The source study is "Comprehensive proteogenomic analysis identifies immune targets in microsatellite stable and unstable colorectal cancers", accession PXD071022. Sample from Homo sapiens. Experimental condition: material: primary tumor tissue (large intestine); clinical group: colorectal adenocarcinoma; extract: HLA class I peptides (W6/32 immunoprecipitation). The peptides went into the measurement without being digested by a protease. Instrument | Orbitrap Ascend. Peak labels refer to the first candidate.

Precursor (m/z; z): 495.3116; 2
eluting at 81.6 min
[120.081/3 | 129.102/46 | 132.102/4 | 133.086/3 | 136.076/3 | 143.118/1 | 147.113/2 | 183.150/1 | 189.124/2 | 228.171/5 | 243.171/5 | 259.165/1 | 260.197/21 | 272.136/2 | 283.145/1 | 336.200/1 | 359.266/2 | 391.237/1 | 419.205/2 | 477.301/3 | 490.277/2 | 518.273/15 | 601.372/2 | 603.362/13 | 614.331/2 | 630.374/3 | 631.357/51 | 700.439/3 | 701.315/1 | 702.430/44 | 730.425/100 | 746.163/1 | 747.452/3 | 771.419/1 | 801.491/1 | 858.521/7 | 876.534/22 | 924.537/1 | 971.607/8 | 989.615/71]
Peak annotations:
mz,ion
132.102,y1
260.197,y2
359.266,y3
272.136,b2
419.205,b3
518.273,b4
631.357,b5
730.425,b6
858.521,b7
243.171,y2-NH3
614.331,b5-NH3
490.277,a4
603.362,a5
702.430,a6
989.615,parent
228.171,int(VK)
120.081,imm F
Top hit: RDFVLVKL, very high, 99%
Modified residues: none | Calculated mass: 988.6070 Da | Measured neutral mass: 988.609 Da